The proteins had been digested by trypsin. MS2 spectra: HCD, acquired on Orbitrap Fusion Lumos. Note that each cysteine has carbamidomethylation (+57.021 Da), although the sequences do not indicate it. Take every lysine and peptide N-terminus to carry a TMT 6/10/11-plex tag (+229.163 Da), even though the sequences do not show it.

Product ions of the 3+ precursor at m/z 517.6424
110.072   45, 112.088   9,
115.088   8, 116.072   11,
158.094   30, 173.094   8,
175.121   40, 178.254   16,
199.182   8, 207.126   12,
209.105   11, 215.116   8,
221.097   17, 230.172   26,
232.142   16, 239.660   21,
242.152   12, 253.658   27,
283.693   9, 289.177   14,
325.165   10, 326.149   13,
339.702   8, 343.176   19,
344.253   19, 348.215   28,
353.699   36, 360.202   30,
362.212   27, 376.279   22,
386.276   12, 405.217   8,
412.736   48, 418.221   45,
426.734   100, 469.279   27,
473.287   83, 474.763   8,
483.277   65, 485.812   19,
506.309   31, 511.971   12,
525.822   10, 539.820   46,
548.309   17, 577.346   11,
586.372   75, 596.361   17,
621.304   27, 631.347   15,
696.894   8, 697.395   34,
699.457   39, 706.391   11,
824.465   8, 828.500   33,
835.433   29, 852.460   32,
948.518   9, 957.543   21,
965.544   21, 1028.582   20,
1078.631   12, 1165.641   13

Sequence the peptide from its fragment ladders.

The precursor, m/z 517.6424 with charge state 3+, has neutral mass 1549.905 Da.

From the C-terminus, the y series, with water plus one proton (19.018) as its origin:
y1 175.121: +156.103 = R
y2 232.142: +57.021 = G
y3 360.202: +128.060 = Q
y4 473.287: +113.085 = L/I
y5 586.372: +113.085 = L/I
y6 699.457: +113.085 = L/I
y7 828.500: +129.043 = E
y8 957.543: +129.043 = E
y9 1028.582: +71.039 = A
y10 1165.641: +137.059 = H
Intact peptide (MH+) less the final y ion: 385.27 = R with the terminal +229.16

b-ion series, N-terminus onward, starting at 1.007 (a proton):
b1 386.276: +385.269 = R with the terminal +229.16
b 852.460: +466.184 = a gap (residues unknown)
b 965.544: +113.084 = L/I
b 1078.631: +113.087 = L/I

The spectrum is assigned to RHAEEIILQGR, calculated mass 1549.889 Da. The masses do not tell L from I, so that choice is not read from the ladders.

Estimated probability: 99%
Assignments: b5^2 426.734, y4 473.287, y5 586.372, b6^2 483.277, b7^2 539.820, b5-NH3^2 418.221, imm H 110.072, y1 175.121, y6 699.457, b4-NH3^2 353.699, y7 828.500, b5 852.460, b2-NH3 506.309, y3 360.202, y1-NH3 158.094, b5-NH3 835.433, b2-NH3^2 253.658, b4^2 362.212, cleaved tag 230.172, y8 957.543, b6 965.544, y9 1028.582, y3-NH3 343.176, b8^2 596.361, y2 232.142, b3-NH3^2 289.177, y10 1165.641, b7 1078.631, precursor-NH3^3 511.971, LQ internal 242.152, b1 386.276, HA internal 209.105, b3-NH3 577.346, b4-NH3 706.391, imm R-NH3 112.088, b6-NH3 948.518, b6-NH3^2 474.763, a5 824.465, y2-NH3 215.116